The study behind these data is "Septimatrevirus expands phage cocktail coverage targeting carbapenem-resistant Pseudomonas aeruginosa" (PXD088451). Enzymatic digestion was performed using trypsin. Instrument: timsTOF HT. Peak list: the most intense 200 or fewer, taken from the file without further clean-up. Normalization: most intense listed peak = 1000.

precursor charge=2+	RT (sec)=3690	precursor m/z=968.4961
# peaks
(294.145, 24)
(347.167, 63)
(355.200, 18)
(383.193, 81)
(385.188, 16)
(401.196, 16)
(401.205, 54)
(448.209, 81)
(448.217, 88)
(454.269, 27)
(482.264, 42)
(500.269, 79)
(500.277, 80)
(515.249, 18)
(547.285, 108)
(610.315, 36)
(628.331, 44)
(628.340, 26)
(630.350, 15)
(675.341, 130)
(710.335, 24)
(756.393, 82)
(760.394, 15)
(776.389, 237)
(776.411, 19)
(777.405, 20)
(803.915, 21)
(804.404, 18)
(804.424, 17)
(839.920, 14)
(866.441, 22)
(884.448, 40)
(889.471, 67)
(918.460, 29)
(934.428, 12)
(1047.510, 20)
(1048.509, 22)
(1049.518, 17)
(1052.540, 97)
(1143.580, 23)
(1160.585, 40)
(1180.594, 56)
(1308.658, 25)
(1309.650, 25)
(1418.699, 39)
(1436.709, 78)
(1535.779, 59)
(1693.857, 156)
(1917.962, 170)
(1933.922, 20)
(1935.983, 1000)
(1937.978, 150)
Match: EISAVQQQYITQVTGDR
Confidence in the match: 99%
Modified residues: none
Formula: C82H134N24O30
Theoretical neutral mass: 1934.9698 Da
Precursor error: +4.1 ppm
Intensity explained: 77%
Measured neutral mass: 1934.978 Da
Peak assignments:
mz,ion
347.167,y3
448.217,y4
547.285,y5
675.341,y6
776.389,y7
889.471,y8
1052.540,y9
1180.594,y10
1308.658,y11
1436.709,y12
1535.779,y13
803.915,y14²⁺
1693.857,y15
401.205,b4
500.269,b5
628.331,b6
756.393,b7
884.448,b8
1047.510,b9
1160.585,b10
1418.699,y12-H2O
383.193,b4-H2O
482.264,b5-H2O
610.315,b6-H2O
866.441,b8-H2O
1143.580,b10-NH3
1935.983,prec
1048.509,b9 isotope
1049.518,b9 2nd isotope